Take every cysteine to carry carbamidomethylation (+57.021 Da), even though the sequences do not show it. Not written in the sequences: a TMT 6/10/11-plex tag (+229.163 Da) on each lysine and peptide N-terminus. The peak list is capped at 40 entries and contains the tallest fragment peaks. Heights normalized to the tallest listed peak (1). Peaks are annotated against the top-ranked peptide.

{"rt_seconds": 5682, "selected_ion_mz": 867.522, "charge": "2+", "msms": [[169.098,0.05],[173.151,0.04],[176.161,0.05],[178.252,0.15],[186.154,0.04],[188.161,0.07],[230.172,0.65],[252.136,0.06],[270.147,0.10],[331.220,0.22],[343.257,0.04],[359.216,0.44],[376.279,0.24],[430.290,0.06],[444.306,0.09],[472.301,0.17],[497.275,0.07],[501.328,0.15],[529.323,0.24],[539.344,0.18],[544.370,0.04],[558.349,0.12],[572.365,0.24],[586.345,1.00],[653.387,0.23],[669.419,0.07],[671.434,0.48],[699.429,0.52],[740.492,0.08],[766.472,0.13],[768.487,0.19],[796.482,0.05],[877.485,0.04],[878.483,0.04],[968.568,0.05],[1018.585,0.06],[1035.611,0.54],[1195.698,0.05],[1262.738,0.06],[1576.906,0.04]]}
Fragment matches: 376.279 -> y1; 539.344 -> y2; 653.387 -> y3; 766.472 -> y4; 1035.611 -> y7; 1262.738 -> y10; 359.216 -> b1; 472.301 -> b2; 529.323 -> b3; 586.345 -> b4; 699.429 -> b5; 796.482 -> b6; 968.568 -> b8; 1195.698 -> b10; 1018.585 -> y7-17; 331.220 -> a1; 444.306 -> a2; 501.328 -> a3; 558.349 -> a4; 671.434 -> a5; 768.487 -> a6; 169.098 -> internal PA; 252.136 -> internal PAT-18; 270.147 -> internal PAT; 497.275 -> internal PATLN; 230.172 -> whole tag
Candidates, best first:
#1 ELGGIPATLNYK [high, 99%]
Mods: only the fixed ones
Molecular formula: C74[13C]8H134N16[15N]2O22
Theoretical neutral mass: 1733.0129 Da
Share of listed intensity explained: 86%
Cleavages seen: 10 of 11
Species: Desulfitobacterium hafniense
Measured neutral mass: 1733.029 Da
Stretches of unproven order: A7-T8

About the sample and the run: Sample origin: Desulfitobacterium hafniense DCB-2. Sample conditions: strain: DCB-2; material: cells; extract: OFF-Gel peptide fraction; fraction: 07. Proteins were cut into peptides with trypsin. Recorded with HCD fragmentation (instrument: Orbitrap Fusion Lumos).